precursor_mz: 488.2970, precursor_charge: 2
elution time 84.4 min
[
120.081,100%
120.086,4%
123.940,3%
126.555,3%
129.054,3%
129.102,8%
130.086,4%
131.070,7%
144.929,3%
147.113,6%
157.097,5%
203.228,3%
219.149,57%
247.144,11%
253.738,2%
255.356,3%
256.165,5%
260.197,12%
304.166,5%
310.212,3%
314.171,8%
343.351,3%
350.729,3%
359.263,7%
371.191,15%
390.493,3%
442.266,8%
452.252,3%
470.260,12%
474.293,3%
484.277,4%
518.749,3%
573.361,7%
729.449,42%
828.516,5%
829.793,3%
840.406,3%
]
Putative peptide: FVGVVDVLK (confidence 0.99)
Modified residues: none | Precursor mass error: -0.6 ppm | Share of listed intensity explained: 80% | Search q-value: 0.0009 | Precursor neutral mass: 974.579 Da
Assigned peaks:
120.081,imm(F)
129.102,y1-H2O+
130.086,y1-NH3+
147.113,y1+
157.097,internal VG
219.149,a2+
247.144,b2+
256.165,internal VGV
260.197,y2+
304.166,b3+
314.171,internal VVD
359.263,y3+
371.191,internal GVVD
474.293,y4+
573.361,y5+
729.449,y7+
828.516,y8+

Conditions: Biological source: Marchantia polymorpha. Digestion: trypsin. How were the spectra acquired? On Orbitrap Exploris 480, using HCD.